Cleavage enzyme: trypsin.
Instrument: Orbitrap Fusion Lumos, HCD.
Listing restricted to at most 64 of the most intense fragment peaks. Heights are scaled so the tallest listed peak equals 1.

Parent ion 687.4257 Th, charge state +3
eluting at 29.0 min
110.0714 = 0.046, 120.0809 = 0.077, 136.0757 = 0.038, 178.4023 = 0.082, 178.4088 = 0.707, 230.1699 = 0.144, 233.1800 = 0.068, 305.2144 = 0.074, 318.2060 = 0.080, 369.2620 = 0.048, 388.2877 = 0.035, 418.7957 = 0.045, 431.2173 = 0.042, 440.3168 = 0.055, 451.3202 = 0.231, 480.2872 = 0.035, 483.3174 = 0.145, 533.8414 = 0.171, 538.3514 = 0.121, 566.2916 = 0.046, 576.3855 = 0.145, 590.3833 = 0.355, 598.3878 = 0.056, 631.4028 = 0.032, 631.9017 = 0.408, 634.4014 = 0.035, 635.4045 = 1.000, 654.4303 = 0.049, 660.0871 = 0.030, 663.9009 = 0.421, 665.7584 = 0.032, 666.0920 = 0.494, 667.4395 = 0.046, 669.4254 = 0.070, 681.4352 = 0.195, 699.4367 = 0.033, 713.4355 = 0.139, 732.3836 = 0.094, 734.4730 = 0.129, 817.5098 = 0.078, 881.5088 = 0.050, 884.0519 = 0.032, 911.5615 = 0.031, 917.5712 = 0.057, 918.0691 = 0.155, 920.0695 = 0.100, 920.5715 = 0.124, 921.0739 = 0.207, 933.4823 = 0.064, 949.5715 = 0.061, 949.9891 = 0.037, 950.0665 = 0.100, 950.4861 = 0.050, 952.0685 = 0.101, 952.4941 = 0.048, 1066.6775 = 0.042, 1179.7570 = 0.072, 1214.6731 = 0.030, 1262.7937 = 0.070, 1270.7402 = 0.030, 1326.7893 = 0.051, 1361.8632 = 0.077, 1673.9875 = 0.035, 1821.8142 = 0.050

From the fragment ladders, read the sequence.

The precursor at m/z 687.4257 with charge 3+ has a neutral mass of 2059.255 Da.

y-ion ladder, read starting at the C-terminus, from H2O plus a proton (19.018):
y1 451.3202: +432.3024 = K(+304.21)
y2 538.3514: +87.0312 = S
y3 635.4045: +97.0531 = P
y4 734.4730: +99.0685 = V
y5 881.5088: +147.0358 = M(+15.99)
MH+ minus the last y ion: 1178.75 = a stretch that the mass alone does not identify

b ions read from the N-terminal end; the starting point is a proton (1.007):
b ion 1066.6775: +1065.6702 = a stretch that the mass alone does not identify
b ion 1179.7570: +113.0795 = L/I
b ion 1326.7893: +147.0323 = M(+15.99)

These steps get as far as <gap 1065.6702>LM(+15.99)VPSK(+304.21), leaving the gaps open. I and L are not distinguished.

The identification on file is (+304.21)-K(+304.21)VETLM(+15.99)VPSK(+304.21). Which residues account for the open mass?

Gap 1065.6702 -> (+304.21)-K(+304.21)VET (1065.668)
Peptide mass: 2059.253 Da (calculated).

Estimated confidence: secure
Fragment annotation: {"305.21": "tag ion", "318.21": "y3²⁺", "369.26": "b1²⁺", "418.80": "b2²⁺", "451.32": "y1", "483.32": "b3²⁺", "533.84": "b4²⁺", "538.35": "y2", "590.38": "b5²⁺", "635.40": "y3", "663.90": "b6²⁺", "666.09": "precursor-CH4SO³⁺", "713.44": "b7²⁺", "734.47": "y4", "817.51": "y5-CH4SO", "881.51": "y5", "1066.68": "b4", "1179.76": "b5", "1262.79": "b6-CH4SO", "1326.79": "b6", "1361.86": "b7-CH4SO"}